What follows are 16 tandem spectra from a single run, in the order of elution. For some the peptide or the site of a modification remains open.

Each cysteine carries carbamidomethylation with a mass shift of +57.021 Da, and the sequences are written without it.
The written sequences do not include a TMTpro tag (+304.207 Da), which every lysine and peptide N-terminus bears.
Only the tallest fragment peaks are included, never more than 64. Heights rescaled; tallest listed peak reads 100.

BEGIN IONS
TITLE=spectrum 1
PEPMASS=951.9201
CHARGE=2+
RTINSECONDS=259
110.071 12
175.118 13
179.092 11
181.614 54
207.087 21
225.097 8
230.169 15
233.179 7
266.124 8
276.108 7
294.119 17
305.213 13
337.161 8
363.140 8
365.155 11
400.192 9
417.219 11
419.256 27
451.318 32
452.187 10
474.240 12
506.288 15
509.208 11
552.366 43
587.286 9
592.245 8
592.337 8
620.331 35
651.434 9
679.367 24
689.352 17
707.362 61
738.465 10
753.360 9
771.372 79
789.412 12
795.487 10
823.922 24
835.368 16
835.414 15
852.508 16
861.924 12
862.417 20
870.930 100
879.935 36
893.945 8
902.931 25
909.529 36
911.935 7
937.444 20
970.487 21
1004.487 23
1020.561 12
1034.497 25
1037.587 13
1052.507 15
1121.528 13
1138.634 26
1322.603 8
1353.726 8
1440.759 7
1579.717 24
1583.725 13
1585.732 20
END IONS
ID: NSNSPPS[Phospho]PSSM[Oxidation]NQR
Chance of being right: 98%
Calculated mass: 1901.8263 Da; Explained intensity: 31%; Bonds covered: 7 of 13
Ion assignments:
ion	m/z
y1	175.118
y3	417.219
y7	835.368
b1	419.256
b2	506.288
b3	620.331
b4	707.362
y3-17	400.192
y5-64	587.286
y7-64	771.372
b4-18	689.352
b7-98	970.487
a3	592.337
a4	679.367
prec-98^2+	902.931
whole tag	305.213

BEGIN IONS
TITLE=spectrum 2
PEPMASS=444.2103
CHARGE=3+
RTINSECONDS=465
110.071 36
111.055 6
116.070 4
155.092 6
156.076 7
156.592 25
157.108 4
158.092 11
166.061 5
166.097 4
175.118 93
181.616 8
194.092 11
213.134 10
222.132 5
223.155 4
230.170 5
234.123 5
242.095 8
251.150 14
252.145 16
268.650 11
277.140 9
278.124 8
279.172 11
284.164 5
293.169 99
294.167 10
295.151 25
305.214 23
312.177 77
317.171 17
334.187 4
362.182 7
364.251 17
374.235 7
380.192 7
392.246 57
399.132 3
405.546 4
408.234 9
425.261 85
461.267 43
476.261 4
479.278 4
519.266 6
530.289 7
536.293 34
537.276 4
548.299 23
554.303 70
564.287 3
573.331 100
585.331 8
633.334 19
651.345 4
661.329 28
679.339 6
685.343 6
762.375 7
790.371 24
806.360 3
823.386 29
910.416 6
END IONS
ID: SSS[Phospho]MELHR
Chance of being right: 90%
Also possible: SS[Phospho]SMELHR, probability 10%
Too few site-determining ions to place the modification firmly.
Calculated mass: 1329.6073 Da; Explained intensity: 59%; Bonds covered: 7 of 7
Ion assignments under the best match:
ion	m/z
y1	175.118
y2	312.177
y2^2+	156.592
y3	425.261
y3^2+	213.134
y4	554.303
y5	685.343
b1	392.246
b2	479.278
y1-18	157.108
y1-17	158.092
y2-18	294.167
y2-17	295.151
y3-17	408.234
y4-18	536.293
y4-17	537.276
y4-18^2+	268.650
b2-18	461.267
b3-98	548.299
b4-98	679.339
a1	364.251
internal-LH-28	223.155
internal-LH	251.150
internal-ELH-18	362.182
internal-ELH	380.192
Imm-H	110.071
whole tag	305.214

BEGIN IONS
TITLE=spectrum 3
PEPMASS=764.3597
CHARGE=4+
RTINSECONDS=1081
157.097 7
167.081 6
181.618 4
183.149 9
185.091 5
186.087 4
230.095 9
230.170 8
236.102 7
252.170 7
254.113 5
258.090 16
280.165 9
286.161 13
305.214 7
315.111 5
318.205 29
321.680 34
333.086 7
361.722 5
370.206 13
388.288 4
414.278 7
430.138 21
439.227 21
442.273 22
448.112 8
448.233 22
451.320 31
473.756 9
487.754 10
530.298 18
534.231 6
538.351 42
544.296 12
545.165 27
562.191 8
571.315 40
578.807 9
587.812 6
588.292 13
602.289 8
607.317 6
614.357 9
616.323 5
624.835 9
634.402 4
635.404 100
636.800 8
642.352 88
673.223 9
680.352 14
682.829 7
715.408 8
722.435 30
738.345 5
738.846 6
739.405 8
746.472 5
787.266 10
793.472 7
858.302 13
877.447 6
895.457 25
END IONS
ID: HEAPSS[Phospho]PISGQPCGDDQNASPSK
Chance of being right: 85%
Also possible: HEAPS[Phospho]SPISGQPCGDDQNASPSK, probability 15%
Too few site-determining ions to place the modification firmly.
Calculated mass: 3053.4047 Da; Explained intensity: 73%; Bonds covered: 11 of 22
Ion assignments under the best match:
ion	m/z
y1	451.320
y2	538.351
y3	635.404
y3^2+	318.205
y4	722.435
y4^2+	361.722
y5	793.472
b1	442.273
b2	571.315
b2^2+	286.161
b3	642.352
b3^2+	321.680
b4	739.405
b4^2+	370.206
b8^2+	602.289
b11^2+	738.345
b6-98	895.457
b6-98^2+	448.233
b9-18^2+	636.800
a1	414.278
a3	614.357
internal-PS-28	157.097
internal-PS-18	167.081
internal-PS	185.091
internal-GQ	186.087
internal-PC-28	230.095
internal-PC	258.090
internal-PCG	315.111
internal-CGD	333.086
internal-PCGD	430.138
internal-CGDD	448.112
internal-PCGDD	545.165
internal-PCGDDQ	673.223
whole tag	305.214
b11^2+ isotope	738.846

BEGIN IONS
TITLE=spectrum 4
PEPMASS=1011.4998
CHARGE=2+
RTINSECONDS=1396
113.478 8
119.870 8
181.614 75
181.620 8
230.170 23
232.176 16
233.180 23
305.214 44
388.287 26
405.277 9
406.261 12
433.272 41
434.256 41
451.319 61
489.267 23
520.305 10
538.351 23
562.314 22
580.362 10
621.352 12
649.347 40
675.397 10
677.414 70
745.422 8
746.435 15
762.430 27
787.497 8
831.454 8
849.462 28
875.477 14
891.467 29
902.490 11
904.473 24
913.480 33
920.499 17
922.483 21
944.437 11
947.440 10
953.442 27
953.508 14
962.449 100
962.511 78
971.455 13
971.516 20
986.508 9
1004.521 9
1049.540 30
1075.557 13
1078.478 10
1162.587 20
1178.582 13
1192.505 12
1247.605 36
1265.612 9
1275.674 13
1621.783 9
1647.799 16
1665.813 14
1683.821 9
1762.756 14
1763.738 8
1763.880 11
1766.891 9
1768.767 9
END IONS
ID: QSELSAEES[Phospho]PEK
Chance of being right: 99%
Calculated mass: 2020.9851 Da; Explained intensity: 45%; Bonds covered: 11 of 11
Ion assignments:
ion	m/z
y1	451.319
y2	580.362
y3	677.414
b1	433.272
b2	520.305
b3	649.347
b4	762.430
b5	849.462
b6	920.499
b7	1049.540
b8	1178.582
y4-98	746.435
y5-98	875.477
y6-98	1004.521
y7-98	1075.557
y8-98	1162.587
y9-98	1275.674
b5-18	831.454
b6-18	902.490
b9-98	1247.605
a1	405.277
a3	621.352
prec-98^2+	962.511
whole tag	305.214

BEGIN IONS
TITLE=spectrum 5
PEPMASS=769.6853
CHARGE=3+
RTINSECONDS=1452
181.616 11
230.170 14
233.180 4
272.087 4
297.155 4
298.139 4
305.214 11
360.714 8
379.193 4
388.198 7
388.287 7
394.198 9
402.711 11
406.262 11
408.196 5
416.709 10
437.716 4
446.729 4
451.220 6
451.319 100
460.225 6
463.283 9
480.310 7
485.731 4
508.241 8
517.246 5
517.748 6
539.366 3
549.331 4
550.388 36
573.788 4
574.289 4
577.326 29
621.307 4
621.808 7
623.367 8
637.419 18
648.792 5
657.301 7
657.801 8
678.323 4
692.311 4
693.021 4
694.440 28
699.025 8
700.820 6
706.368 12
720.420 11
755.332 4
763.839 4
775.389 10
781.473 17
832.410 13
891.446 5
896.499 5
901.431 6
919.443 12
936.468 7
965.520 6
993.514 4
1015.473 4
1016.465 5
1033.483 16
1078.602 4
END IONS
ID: TGNES[Phospho]GSNLS[Phospho]DSGSVK
Chance of being right: 98%
Calculated mass: 2306.0326 Da; Explained intensity: 55%; Bonds covered: 10 of 15
Ion assignments:
ion	m/z
y1	451.319
y2	550.388
y3	637.419
y4	694.440
y5	781.473
y6	896.499
b1	406.262
b2	463.283
b3	577.326
b4	706.368
y7-98	965.520
y8-98	1078.602
b5-98	775.389
b6-98	832.410
b7-98	919.443
b8-98	1033.483
a3	549.331
whole tag	305.214

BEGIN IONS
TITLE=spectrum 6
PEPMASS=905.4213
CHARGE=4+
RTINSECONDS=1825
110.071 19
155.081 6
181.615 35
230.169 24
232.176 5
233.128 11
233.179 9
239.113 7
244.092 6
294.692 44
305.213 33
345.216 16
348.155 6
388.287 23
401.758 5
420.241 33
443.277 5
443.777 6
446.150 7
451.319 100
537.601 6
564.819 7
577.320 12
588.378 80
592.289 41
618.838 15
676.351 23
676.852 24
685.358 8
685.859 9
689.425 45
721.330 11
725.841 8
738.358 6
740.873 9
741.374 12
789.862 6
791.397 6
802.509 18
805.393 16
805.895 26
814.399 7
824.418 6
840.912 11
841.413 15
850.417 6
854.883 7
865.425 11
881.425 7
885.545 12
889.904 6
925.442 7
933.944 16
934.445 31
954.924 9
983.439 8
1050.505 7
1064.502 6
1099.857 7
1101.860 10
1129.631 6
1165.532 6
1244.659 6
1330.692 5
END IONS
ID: DGDEKT[Phospho]DEEAEGPYSDNEM[Oxidation]LTHK
Chance of being right: 99%
Calculated mass: 3617.6538 Da; Explained intensity: 72%; Bonds covered: 10 of 22
Ion assignments:
ion	m/z
y1	451.319
y2	588.378
y2^2+	294.692
y3	689.425
y3^2+	345.216
y4	802.509
y4^2+	401.758
b1	420.241
b3	592.289
b4	721.330
b5^2+	577.320
b8^2+	789.862
b10^2+	889.904
y5-64	885.545
y9-64	1330.692
b6-98^2+	618.838
b7-98^2+	676.351
b8-98^2+	740.873
b9-98^2+	805.393
b10-98^2+	840.912
b12-98^2+	933.944
internal-GP	155.081
internal-TH	239.113
internal-NE	244.092
internal-PYS	348.155
internal-SDNE	446.150
Imm-H	110.071
whole tag	305.213
b7-98^2+ isotope	676.852
b8-98^2+ isotope	741.374
b9-98^2+ isotope	805.895
b10-98^2+ isotope	841.413
b12-98^2+ isotope	934.445

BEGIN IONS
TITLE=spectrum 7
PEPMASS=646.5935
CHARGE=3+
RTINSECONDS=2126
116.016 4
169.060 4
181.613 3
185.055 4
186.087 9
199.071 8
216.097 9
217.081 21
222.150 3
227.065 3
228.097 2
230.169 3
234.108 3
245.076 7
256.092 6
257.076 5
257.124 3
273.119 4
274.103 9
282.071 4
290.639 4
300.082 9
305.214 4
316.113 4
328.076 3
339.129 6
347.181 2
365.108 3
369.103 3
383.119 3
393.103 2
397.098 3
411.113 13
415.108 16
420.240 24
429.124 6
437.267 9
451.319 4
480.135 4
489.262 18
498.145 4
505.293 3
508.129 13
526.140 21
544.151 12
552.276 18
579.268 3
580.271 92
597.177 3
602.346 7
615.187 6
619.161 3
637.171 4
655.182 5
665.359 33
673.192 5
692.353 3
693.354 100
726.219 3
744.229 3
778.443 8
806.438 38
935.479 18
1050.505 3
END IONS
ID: DCLIEDS[Phospho]DDEAGQS
Chance of being right: 99%
Calculated mass: 1936.7570 Da; Explained intensity: 62%; Bonds covered: 7 of 13
Ion assignments:
ion	m/z
y2	234.108
b1	420.240
b2	580.271
b3	693.354
b4	806.438
b5	935.479
b6	1050.505
y2-18	216.097
y2-17	217.081
y3-18	273.119
y3-17	274.103
a2	552.276
a3	665.359
a4	778.443
internal-GQ	186.087
internal-ED-18	227.065
internal-ED	245.076
internal-AGQ	257.124
internal-DEA	316.113
whole tag	305.214

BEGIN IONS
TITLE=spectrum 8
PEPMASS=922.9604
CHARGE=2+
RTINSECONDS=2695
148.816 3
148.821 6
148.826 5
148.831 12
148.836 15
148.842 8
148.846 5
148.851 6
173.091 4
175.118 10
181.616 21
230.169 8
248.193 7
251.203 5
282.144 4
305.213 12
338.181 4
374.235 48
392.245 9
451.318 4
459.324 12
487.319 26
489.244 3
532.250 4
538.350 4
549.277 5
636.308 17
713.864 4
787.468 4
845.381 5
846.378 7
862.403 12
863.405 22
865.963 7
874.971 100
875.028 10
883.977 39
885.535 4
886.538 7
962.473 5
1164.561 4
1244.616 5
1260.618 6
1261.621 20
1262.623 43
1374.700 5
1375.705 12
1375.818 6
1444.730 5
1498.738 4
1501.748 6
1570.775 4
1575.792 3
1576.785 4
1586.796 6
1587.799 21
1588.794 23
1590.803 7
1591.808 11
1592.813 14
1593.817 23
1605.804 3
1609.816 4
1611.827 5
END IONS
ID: S[Phospho]LPTTVPESPNYR
Chance of being right: 90%
Calculated mass: 1843.9042 Da; Explained intensity: 14%; Bonds covered: 6 of 12
Ion assignments:
ion	m/z
y1	175.118
y2	338.181
y4	549.277
y5	636.308
y7	862.403
y11	1260.618
y4-17	532.250
y7-17	845.381
b2-98	487.319
b6-98	885.535
whole tag	305.213

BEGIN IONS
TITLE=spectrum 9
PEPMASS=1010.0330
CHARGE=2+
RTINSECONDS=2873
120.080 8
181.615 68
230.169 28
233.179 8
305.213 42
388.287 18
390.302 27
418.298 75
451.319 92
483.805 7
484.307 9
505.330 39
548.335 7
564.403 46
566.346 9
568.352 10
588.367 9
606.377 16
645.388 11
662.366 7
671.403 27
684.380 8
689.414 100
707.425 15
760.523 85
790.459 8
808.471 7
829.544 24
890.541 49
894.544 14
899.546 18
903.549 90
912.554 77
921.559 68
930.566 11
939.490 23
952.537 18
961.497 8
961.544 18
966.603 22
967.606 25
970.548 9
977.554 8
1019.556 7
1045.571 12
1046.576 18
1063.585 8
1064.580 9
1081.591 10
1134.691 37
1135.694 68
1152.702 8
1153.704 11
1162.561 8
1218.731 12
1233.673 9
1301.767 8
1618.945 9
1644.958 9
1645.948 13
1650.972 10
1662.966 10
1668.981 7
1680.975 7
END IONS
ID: LSTT[Phospho]PAHS[Phospho]PVLK
Chance of being right: 98%
Calculated mass: 2018.0500 Da; Explained intensity: 43%; Bonds covered: 7 of 11
Ion assignments:
ion	m/z
y1	451.319
y2	564.403
y4	760.523
y6	1064.580
b1	418.298
b2	505.330
b3	606.377
y5-98	829.544
y6-98	966.603
y6-18	1046.576
y6-98^2+	483.805
y8-98	1134.691
b3-18	588.367
b4-98	689.414
a1	390.302
whole tag	305.213
y6-98 isotope	967.606

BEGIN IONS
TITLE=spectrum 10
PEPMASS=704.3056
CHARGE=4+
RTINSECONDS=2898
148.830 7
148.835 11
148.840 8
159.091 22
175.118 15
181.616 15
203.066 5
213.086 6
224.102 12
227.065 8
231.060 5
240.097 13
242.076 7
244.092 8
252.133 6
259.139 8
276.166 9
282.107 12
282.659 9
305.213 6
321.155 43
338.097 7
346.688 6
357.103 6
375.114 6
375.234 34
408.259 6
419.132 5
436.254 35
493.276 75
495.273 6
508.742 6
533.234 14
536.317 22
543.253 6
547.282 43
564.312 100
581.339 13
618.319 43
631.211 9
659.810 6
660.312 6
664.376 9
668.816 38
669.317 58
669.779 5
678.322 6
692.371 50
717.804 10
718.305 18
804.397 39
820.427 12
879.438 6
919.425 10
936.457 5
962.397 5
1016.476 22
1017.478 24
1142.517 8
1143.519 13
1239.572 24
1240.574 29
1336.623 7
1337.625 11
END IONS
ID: MGAQQDDGSDAPPGS[Phospho]PDWAGDVTR
Chance of being right: 99%
Calculated mass: 2813.1925 Da; Explained intensity: 75%; Bonds covered: 14 of 23
Ion assignments:
ion	m/z
y1	175.118
y2	276.166
y3	375.234
y5	547.282
y6	618.319
y7	804.397
y8	919.425
y9	1016.476
y9^2+	508.742
y13^2+	717.804
b1	436.254
b2	493.276
b3	564.312
b4	692.371
b5	820.427
y2-17	259.139
y10-98^2+	543.253
y11-98	1142.517
y12-98	1239.572
y13-98	1336.623
y13-98^2+	668.816
a1	408.259
a3	536.317
a4	664.376
internal-SD	203.066
internal-PD	213.086
internal-DD	231.060
internal-QD	244.092
internal-PPG	252.133
internal-DDGS	375.114
internal-PPGS[Phospho]	419.132
internal-PPGS[Phospho]PD	631.211
Imm-W	159.091
whole tag	305.213
y13-98^2+ isotope	669.317
y9 isotope	1017.478
y12-98 isotope	1240.574

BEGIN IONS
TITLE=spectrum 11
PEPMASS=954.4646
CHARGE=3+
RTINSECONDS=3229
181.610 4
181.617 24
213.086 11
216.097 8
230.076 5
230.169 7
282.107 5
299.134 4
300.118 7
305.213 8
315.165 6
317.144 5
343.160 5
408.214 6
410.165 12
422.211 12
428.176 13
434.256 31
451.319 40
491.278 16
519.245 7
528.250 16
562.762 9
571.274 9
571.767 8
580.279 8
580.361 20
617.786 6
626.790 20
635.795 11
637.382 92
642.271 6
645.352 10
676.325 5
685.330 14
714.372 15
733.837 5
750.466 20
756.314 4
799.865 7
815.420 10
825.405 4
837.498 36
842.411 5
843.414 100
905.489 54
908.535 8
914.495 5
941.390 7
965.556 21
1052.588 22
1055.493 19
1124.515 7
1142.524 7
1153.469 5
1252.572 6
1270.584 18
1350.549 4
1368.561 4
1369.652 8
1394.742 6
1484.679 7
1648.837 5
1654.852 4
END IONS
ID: EGPGS[Phospho]EPDSQVDGGLSGASLGEK
Chance of being right: 99%
Calculated mass: 2860.3625 Da; Explained intensity: 66%; Bonds covered: 15 of 22
Ion assignments:
ion	m/z
y1	451.319
y2	580.361
y3	637.382
y4	750.466
y5	837.498
y6	908.535
y7	965.556
y8	1052.588
y12	1394.742
b1	434.256
b2	491.278
b4	645.352
b6	941.390
b8	1153.469
b10	1368.561
b5-98	714.372
b6-98	843.414
b8-98	1055.493
b9-98	1142.524
b10-98	1270.584
b10-18	1350.549
b11-98	1369.652
b12-98	1484.679
internal-PD	213.086
internal-SQ	216.097
internal-DGG	230.076
internal-PDS-18	282.107
internal-PDS	300.118
internal-SQV	315.165
internal-QVD	343.160
internal-PDSQ	428.176
internal-PDSQVD	642.271
whole tag	305.213

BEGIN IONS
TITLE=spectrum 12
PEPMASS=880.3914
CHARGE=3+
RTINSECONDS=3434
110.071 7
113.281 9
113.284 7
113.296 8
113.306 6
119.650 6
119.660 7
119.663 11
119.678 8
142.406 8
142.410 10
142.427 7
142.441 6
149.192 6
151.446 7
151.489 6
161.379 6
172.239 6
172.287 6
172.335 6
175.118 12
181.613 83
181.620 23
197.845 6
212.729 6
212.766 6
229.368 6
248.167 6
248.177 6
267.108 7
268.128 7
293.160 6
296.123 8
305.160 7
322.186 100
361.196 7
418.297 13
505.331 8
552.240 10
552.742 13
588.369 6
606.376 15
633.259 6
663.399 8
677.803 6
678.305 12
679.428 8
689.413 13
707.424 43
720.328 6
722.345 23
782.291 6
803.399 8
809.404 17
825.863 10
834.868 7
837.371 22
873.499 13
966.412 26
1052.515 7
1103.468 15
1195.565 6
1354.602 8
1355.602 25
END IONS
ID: LSTTPS[Phospho]PTSS[Phospho]LHEDGVEDFR
Chance of being right: 35%
Also possible: LSTTPS[Phospho]PTS[Phospho]SLHEDGVEDFR, probability 30%; LSTTPS[Phospho]PT[Phospho]SSLHEDGVEDFR, probability 20%; LSTTPSPTS[Phospho]S[Phospho]LHEDGVEDFR, probability 5%
Too few site-determining ions to place the modification firmly.
Ion assignments under the best match:
ion	m/z
y1	175.118
y2	322.186
y6	722.345
y7	837.371
y8	966.412
y9	1103.468
y9^2+	552.240
b1	418.297
b2	505.331
b3	606.376
b4	707.424
y2-17	305.160
b3-18	588.369
b4-18	689.413
b6-98	873.499
a4	679.428
internal-HE	267.108
Imm-H	110.071
y9^2+ isotope	552.742

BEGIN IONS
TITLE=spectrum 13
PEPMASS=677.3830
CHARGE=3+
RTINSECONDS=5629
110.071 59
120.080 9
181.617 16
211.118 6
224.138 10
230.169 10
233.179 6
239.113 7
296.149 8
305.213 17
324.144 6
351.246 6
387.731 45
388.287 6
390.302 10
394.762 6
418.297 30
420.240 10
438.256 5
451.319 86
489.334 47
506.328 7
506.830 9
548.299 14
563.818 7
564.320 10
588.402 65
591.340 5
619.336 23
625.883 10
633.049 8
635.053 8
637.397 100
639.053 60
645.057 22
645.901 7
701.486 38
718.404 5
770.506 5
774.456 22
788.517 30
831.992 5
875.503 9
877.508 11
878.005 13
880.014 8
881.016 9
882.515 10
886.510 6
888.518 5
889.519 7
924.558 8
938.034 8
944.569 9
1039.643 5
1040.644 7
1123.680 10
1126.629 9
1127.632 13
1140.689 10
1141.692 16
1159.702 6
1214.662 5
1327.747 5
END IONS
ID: LAVLSSS[Phospho]LTHWK
Chance of being right: 60%
Also possible: LAVLSS[Phospho]SLTHWK, probability 35%
Too few site-determining ions to place the modification firmly.
Ion assignments under the best match:
ion	m/z
y1	451.319
y2	637.397
y3	774.456
y3^2+	387.731
y4	875.503
y4^2+	438.256
b1	418.297
b2	489.334
b3	588.402
b4	701.486
b5	788.517
b5-18	770.506
b7-98	944.569
a1	390.302
internal-TH-28	211.118
internal-TH	239.113
internal-HW-28	296.149
internal-HW	324.144
Imm-H	110.071
whole tag	305.213

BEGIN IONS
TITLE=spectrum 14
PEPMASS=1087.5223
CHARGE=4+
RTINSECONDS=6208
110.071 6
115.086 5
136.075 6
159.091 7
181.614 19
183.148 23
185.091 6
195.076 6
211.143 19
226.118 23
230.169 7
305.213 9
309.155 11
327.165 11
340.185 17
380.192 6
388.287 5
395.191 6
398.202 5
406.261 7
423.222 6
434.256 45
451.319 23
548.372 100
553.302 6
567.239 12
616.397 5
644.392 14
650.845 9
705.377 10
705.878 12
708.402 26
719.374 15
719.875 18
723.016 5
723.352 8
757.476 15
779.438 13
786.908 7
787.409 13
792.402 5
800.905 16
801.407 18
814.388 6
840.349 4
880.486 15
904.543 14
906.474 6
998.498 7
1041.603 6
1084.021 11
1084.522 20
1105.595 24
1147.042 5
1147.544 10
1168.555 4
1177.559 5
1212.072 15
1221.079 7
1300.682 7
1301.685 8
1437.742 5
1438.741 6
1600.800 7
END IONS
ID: EPLLFHSGDHYPLS[Phospho]DGDWSPLETTYPQTACPK
Chance of being right: 55%
Also possible: EPLLFHSGDHYPLSDGDWS[Phospho]PLETTYPQTACPK, probability 25%
Too few site-determining ions to place the modification firmly.
Ion assignments under the best match:
ion	m/z
y1	451.319
y2	548.372
y3	708.402
y4	779.438
y5	880.486
y7	1105.595
y7^2+	553.302
b1	434.256
b3	644.392
b4	757.476
b5	904.543
b6	1041.603
b9	1300.682
b9^2+	650.845
b10	1437.742
b10^2+	719.374
b11	1600.800
b11^2+	800.905
b17-98^2+	1084.021
a1	406.261
a3	616.397
internal-PL-28	183.148
internal-SP	185.091
internal-PL	211.143
internal-PQ	226.118
internal-PQT-18	309.155
internal-PQT	327.165
internal-PLE	340.185
internal-PQTA	398.202
Imm-H	110.071
Imm-Y	136.075
Imm-W	159.091
whole tag	305.213
b10^2+ isotope	719.875
b11^2+ isotope	801.407
b17-98^2+ isotope	1084.522
b9 isotope	1301.685
b10 isotope	1438.741

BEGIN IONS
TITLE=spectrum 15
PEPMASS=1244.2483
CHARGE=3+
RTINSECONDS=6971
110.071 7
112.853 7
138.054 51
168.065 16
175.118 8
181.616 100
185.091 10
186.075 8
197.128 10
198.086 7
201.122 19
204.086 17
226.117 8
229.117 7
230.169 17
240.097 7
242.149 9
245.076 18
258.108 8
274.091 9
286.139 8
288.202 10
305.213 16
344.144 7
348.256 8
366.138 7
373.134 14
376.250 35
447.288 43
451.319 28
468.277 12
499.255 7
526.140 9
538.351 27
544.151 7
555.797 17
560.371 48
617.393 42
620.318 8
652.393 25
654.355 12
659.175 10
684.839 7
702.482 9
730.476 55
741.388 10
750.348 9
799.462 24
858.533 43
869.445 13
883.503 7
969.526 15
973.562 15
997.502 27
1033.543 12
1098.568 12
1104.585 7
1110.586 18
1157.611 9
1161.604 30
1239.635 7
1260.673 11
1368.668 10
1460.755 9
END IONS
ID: AALGLQDS[Phospho]DDEDAAVDIDEQIESM[Oxidation]FNSK
Chance of being right: 80%
Also possible: AALGLQDSDDEDAAVDIDEQIES[Phospho]M[Oxidation]FNSK, probability 10%
Too few site-determining ions to place the modification firmly.
Ion assignments under the best match:
ion	m/z
y1	451.319
y2	538.351
y3	652.393
y4	799.462
b1	376.250
b2	447.288
b3	560.371
b4	617.393
b5	730.476
b6	858.533
b7	973.562
y6-64	969.526
y7-64	1098.568
b9-98	1157.611
a1	348.256
a5	702.482
internal-ALG	242.149
internal-DAA	258.108
internal-AVD	286.139
internal-DID	344.144
internal-DEQ	373.134
whole tag	305.213

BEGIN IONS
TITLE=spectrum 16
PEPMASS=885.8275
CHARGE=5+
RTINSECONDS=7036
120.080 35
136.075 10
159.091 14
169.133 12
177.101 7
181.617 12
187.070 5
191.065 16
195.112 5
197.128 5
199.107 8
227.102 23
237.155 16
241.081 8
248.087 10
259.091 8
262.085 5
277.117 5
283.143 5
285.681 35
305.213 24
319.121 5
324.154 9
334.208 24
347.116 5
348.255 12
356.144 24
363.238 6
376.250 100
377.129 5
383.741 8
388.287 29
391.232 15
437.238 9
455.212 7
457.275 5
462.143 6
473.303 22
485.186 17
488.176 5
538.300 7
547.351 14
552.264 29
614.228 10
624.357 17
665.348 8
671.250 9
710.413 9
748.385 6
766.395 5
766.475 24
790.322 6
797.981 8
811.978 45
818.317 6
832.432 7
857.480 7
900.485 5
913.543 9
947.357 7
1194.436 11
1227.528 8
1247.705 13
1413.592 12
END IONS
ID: APPPVFYNKPPEIDITCWDADPVPEEEEGFEGGD
Chance of being right: 90%
Calculated mass: 4424.0968 Da; Explained intensity: 59%; Bonds covered: 9 of 33
Ion assignments:
ion	m/z
y2	191.065
y3	248.087
y4	377.129
y11	1194.436
b1	376.250
b2	473.303
b5	766.475
b6	913.543
b9^2+	811.978
a1	348.255
internal-PPE	324.154
internal-PEE	356.144
internal-PPPV	391.232
internal-PPEI	437.238
internal-PEID	455.212
internal-CWD	462.143
internal-PEEE	485.186
internal-WDAD	488.176
internal-PPPVF	538.300
internal-PPEID	552.264
internal-PEEEE	614.228
internal-PPEIDI	665.348
internal-PEEEEG	671.250
internal-YNK	710.413
internal-FYNK	857.480
Imm-F	120.080
Imm-Y	136.075
Imm-W	159.091
whole tag	305.213

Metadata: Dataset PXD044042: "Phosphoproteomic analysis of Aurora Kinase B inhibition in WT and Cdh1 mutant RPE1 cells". Taxon: Homo sapiens. The study asks how inhibition of Aurora kinase B with barasertib changes protein phosphorylation in wild-type and Cdh1 mutant RPE1 cells. Conditions were multiplexed with TMT16 labelling, and phosphopeptides were enriched and analysed; both runs hold the pooled labelled mix. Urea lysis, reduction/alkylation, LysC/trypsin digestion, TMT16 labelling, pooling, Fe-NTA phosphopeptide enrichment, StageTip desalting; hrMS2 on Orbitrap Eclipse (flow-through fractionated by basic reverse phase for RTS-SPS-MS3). Experimental condition: strain: RPE1; material: cells; tmt mix: wild type and Cdh1 mutant, barasertib and untreated. The digest was prepared with trypsin. Fragmentation by HCD; spectra measured on Orbitrap Eclipse.